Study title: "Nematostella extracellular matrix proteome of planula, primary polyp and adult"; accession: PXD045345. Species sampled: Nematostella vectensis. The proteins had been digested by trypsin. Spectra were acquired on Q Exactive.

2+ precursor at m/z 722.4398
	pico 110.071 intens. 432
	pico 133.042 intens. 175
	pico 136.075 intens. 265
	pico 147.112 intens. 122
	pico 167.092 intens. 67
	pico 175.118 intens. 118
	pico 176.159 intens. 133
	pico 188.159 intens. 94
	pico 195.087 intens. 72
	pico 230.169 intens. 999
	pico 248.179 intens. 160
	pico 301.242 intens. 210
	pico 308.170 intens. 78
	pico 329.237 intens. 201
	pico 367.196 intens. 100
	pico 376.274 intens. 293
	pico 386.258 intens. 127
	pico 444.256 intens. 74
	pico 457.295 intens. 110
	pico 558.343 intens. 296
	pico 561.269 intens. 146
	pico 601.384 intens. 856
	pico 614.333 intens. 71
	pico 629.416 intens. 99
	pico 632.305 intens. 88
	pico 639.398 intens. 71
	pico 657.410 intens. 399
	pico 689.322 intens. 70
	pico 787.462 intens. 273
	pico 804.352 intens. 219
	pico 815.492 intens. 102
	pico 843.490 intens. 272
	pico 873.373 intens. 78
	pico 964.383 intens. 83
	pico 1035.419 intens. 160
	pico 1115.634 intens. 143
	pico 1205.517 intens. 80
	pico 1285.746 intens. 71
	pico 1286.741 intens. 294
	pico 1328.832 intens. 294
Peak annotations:
230.169	tag ion
301.242	a1
329.237	b1
376.274	y1
386.258	b2
457.295	b3
558.343	b4
601.384	y3
629.416	a5
639.398	b5-18
657.410	b5
787.462	y4
815.492	a6
843.490	b6
1115.634	y8
Possible peptides:
1. (+229.16)-VGATVWPQK(+229.16) (confident)
Modifications: a TMT 6/10/11-plex tag on the N-terminus and a TMT 6/10/11-plex tag on K9 | Chemical formula: C62[13C]8H112N14[15N]2O16 | Mass error: -0.1 ppm | Matched intensity: 56% | Bond coverage: 7 of 8 | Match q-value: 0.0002 | Stretches of unproven order: P7-Q8